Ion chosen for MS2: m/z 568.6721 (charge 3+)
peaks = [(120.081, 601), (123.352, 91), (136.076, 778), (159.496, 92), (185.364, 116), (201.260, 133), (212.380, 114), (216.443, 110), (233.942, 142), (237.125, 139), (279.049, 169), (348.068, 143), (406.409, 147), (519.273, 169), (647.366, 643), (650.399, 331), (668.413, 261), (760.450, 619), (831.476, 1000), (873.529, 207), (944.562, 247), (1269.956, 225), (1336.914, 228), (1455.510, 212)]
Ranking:
  SRPLLTYILNMVRK | highly likely, 90%
Modified residues: none | Share of listed intensity explained: 59% | Bonds covered: 4 of 13 | Order taken from the database: S1-T6, N10-K14
Ion assignments: [(647.37, "y5"), (760.45, "y6"), (873.53, "y7"), (668.41, "b6"), (831.48, "b7"), (944.56, "b8"), (650.40, "b6-H2O"), (136.08, "imm Y")]

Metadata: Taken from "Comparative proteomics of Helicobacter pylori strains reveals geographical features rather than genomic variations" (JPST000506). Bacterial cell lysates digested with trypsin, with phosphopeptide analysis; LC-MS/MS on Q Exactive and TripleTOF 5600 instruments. Experimental condition: organism: Helicobacter pylori. Proteins were subjected to digestion with trypsin.